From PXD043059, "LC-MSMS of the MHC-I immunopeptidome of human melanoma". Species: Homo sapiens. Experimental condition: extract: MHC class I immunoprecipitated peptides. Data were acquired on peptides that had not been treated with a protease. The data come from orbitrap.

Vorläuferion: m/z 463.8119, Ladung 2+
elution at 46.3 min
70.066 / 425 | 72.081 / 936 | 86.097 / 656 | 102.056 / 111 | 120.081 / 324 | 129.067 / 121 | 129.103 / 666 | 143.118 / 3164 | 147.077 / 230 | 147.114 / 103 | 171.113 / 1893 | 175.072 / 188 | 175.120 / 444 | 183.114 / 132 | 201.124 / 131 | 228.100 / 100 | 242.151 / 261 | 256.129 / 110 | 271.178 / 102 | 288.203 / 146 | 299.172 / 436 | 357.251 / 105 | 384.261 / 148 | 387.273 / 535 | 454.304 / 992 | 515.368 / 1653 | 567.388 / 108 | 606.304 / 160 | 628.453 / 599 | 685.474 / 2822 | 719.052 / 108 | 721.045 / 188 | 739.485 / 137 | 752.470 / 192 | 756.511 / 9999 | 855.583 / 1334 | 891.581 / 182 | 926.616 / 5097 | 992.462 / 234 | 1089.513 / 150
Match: VAAVKLGLR
Chance of being right: 85%
Alternatives: none in contention
Molecular formula: C42H79N13O10
Calculated mass: 925.6073 Da
Precursor error: +2.1 ppm
Intensity explained: 72%
Backbone bonds with an ion: 4 of 8
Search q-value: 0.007
Taxon: Homo sapiens
Peak assignments: 72.081 imm(V), 86.097 imm(L/I), 143.118 a(2), 171.113 b(2), 175.120 y(1), 242.151 b(3), 271.178 y(2)-NH3, 288.203 y(2), 685.474 y(6), 739.485 y(7)-NH3, 756.511 y(7), 926.616 parent
Further peaks fit a co-eluting peptide: SSANIPPLK [z=2] - 147.114 y(1), 175.072 b(2), 357.251 y(3), 454.304 y(4), 567.388 y(5), 752.470 y(7)